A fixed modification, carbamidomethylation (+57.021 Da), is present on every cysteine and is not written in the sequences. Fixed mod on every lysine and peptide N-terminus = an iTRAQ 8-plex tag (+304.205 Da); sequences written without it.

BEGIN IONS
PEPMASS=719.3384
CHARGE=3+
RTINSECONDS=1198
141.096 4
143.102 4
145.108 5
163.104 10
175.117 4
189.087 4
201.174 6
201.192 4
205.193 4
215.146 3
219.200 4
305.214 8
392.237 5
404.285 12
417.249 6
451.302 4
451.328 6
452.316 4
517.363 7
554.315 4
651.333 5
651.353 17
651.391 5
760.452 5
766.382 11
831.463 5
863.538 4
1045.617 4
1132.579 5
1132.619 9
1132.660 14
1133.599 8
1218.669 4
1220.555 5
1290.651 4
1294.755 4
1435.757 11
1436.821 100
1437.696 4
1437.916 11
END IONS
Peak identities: [(175.117, "y1"), (305.214, "tag ion"), (404.285, "b1"), (417.249, "y3"), (517.363, "b2"), (554.315, "y4"), (651.353, "y5"), (760.452, "b4"), (766.382, "y6"), (1220.555, "b8")]
Top candidate: VLENDDDDAVDPHLER
Confidence: very strong, 99%
Molecular formula: C83[13C]7H142N25[15N]O35; Monoisotopic mass: 2155.0336 Da; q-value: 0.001

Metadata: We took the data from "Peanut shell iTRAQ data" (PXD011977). Sample source (organism): Arachis hypogaea. Sample details: run type: fraction series; material: shell; extract: high-pH reversed-phase peptide fraction; itraq channels: mixed treatment conditions. Protein cleavage by trypsin. The peptides were measured on TripleTOF 5600.